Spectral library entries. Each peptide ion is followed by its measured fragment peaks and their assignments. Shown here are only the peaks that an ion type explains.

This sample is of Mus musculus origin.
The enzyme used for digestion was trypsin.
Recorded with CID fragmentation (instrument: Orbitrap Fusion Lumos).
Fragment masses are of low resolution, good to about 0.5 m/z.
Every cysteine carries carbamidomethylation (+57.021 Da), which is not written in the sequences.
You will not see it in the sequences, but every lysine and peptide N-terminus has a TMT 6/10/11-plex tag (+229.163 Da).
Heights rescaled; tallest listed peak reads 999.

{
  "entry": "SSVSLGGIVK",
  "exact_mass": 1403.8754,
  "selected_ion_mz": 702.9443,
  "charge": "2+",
  "x": [1088.67,1030.53,1029.54,1001.64,931.50,930.53,903.51,902.58,818.31,817.42,816.65,815.49,799.46,760.54,694.04,646.34,645.33,590.32,588.39,572.34,503.27,475.35,404.18,386.21,377.31,376.28,317.24],
  "I": [270,142,666,175,98,562,174,999,151,223,100,302,107,332,801,145,482,660,164,162,442,765,292,96,136,949,131],
  "label": ["y9","b9 iso1","b9","y8","b8 iso1","b8","y7 iso1","y7","b7 iso1","b7","y6 iso1","y6","b7-H2O","b6","precursor-H2O(2+)","y4 iso1","y4","b4","y3","b4-H2O","b3","y2","b2","b2-H2O","y1 iso1","y1","b1"]
}
Est. probability: 99%